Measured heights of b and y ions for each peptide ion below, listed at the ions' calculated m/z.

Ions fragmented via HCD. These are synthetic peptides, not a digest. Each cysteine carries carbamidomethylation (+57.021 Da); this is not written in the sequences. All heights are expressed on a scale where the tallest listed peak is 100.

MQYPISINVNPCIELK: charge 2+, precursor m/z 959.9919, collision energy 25
[147.113,3] y(1)+
[260.106,73] b(2)+
[260.197,5] y(2)+
[389.239,10] y(3)+
[423.170,51] b(3)+
[502.324,1] y(4)+
[520.222,4] b(4)+
[633.307,9] b(5)+
[720.339,5] b(6)+
[748.911,89] y(13)++
[759.407,31] y(6)+
[830.442,100] y(14)++
[833.423,10] b(7)+
[873.450,26] y(7)+
[894.472,2] y(15)++
[947.466,3] b(8)+
[972.518,9] y(8)+
[1046.534,7] b(9)+
[1086.561,40] y(9)+
[1160.577,7] b(10)+
[1199.645,16] y(10)+
[1286.677,28] y(11)+
[1399.761,5] y(12)+
[1496.814,57] y(13)+
[1530.744,1] b(13)+
[1659.877,8] y(14)+

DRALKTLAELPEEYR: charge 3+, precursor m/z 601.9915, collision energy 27
[175.119,2] y(1)+
[272.135,1] b(2)+
[292.679,1] b(5)++
[338.182,12] y(2)+
[343.203,2] b(6)++
[347.164,28] y(5)++
[399.745,9] b(7)++
[403.706,5] y(6)++
[435.264,6] b(8)++
[456.257,14] b(4)+
[467.225,4] y(3)+
[499.785,18] b(9)++
[556.327,47] b(10)++
[560.288,1] y(9)++
[584.352,12] b(5)+
[604.854,2] b(11)++
[610.812,1] y(10)++
[669.375,2] b(12)++
[674.859,1] y(11)++
[685.399,4] b(6)+
[693.320,100] y(5)+
[733.896,6] b(13)++
[766.920,1] y(13)++
[798.483,3] b(7)+
[806.404,15] y(6)+
[815.428,1] b(14)++
[869.520,2] b(8)+
[935.447,13] y(7)+
[998.563,4] b(9)+
[1006.484,11] y(8)+
[1111.647,5] b(10)+
[1119.568,1] y(9)+
[1220.616,1] y(10)+

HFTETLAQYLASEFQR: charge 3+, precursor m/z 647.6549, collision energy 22
[175.119,9] y(1)+
[303.178,8] y(2)+
[365.182,10] b(6)++
[400.701,36] b(7)++
[425.725,8] y(7)++
[450.246,19] y(3)+
[464.730,25] b(8)++
[507.256,14] y(8)++
[546.261,75] b(9)++
[579.289,18] y(4)+
[602.803,36] b(10)++
[616.273,7] b(5)+
[666.321,71] y(5)+
[729.357,34] b(6)+
[737.358,100] y(6)+
[800.394,23] b(7)+
[850.442,44] y(7)+
[928.452,58] b(8)+
[1013.505,34] y(8)+
[1091.516,33] b(9)+

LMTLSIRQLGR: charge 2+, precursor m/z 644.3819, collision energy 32
[175.119,100] y(1)+
[232.140,22] y(2)+
[245.132,71] b(2)+
[345.224,8] y(3)+
[346.180,59] b(3)+
[371.738,10] y(6)++
[415.254,10] y(7)++
[471.796,14] y(8)++
[473.283,33] y(4)+
[522.320,34] y(9)++
[587.840,16] y(10)++
[629.384,27] y(5)+
[815.481,20] b(7)+
[829.500,11] y(7)+
[943.539,9] b(8)+
[1043.632,10] y(9)+
[1056.623,12] b(9)+
[1113.645,37] b(10)+

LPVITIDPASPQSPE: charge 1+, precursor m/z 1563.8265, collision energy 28
[211.144,3] b(2)+
[245.113,4] y(2)+
[310.213,26] b(3)+
[332.145,9] y(3)+
[423.297,15] b(4)+
[460.204,1] y(4)+
[524.344,24] b(5)+
[557.257,71] y(5)+
[637.428,14] b(6)+
[644.289,24] y(6)+
[715.326,1] y(7)+
[752.455,74] b(7)+
[812.378,100] y(8)+
[849.508,2] b(8)+
[920.545,19] b(9)+
[927.405,25] y(9)+
[1007.577,41] b(10)+
[1040.490,3] y(10)+
[1104.630,1] b(11)+
[1141.537,4] y(11)+
[1232.688,7] b(12)+
[1254.621,2] y(12)+
[1319.721,15] b(13)+
[1353.690,1] y(13)+
[1416.773,1] b(14)+
[1450.742,1] y(14)+

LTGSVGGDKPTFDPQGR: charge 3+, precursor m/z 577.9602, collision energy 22
[175.119,5] y(1)+
[215.139,40] b(2)+
[359.193,9] b(4)+
[457.252,23] y(4)+
[458.261,16] b(5)+
[459.227,8] y(8)++
[523.275,6] y(9)++
[609.299,14] y(11)++
[637.810,80] y(12)++
[638.314,64] b(13)++
[687.331,29] b(8)+
[687.344,29] y(13)++
[730.860,12] y(14)++
[759.371,100] y(15)++
[809.895,27] y(16)++
[815.426,18] b(9)+

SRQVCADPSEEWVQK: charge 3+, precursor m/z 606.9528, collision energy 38
[147.113,15] y(1)+
[236.137,2] b(4)++
[244.140,15] b(2)+
[275.171,18] y(2)+
[316.153,3] b(5)++
[351.671,1] b(6)++
[372.199,28] b(3)+
[374.240,20] y(3)+
[409.185,1] b(7)++
[471.267,63] b(4)+
[501.748,15] y(8)++
[560.319,20] y(4)+
[631.298,28] b(5)+
[689.362,12] y(5)+
[702.335,17] b(6)+
[817.362,100] b(7)+
[905.436,25] y(7)+
[1001.447,2] b(9)+
[1002.489,25] y(8)+
[1117.516,1] y(9)+
[1130.490,1] b(10)+
[1259.532,3] b(11)+

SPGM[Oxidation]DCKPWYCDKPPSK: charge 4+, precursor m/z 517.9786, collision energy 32
[147.113,42] y(1)+
[185.092,42] b(2)+
[186.120,12] y(5)+++
[214.629,18] y(4)++
[234.145,14] y(2)+
[242.114,15] b(3)+
[278.676,9] y(5)++
[331.198,31] y(3)+
[389.149,6] b(4)+
[416.205,16] y(7)++
[426.538,35] y(10)+++
[428.250,91] y(4)+
[497.737,26] y(8)++
[504.176,20] b(5)+
[522.579,48] y(12)+++
[556.345,22] y(5)+
[560.922,14] y(13)+++
[590.776,12] y(9)++
[609.934,11] y(14)+++
[612.590,17] b(15)+++
[628.941,64] y(15)+++
[639.303,100] y(10)++
[641.601,15] b(16)+++
[661.292,57] y(16)+++
[671.372,19] y(6)+
[703.350,9] y(11)++
[783.366,10] y(12)++
[831.403,21] y(7)+
[840.879,29] y(13)++
[994.466,18] y(8)+
[1277.598,6] y(10)+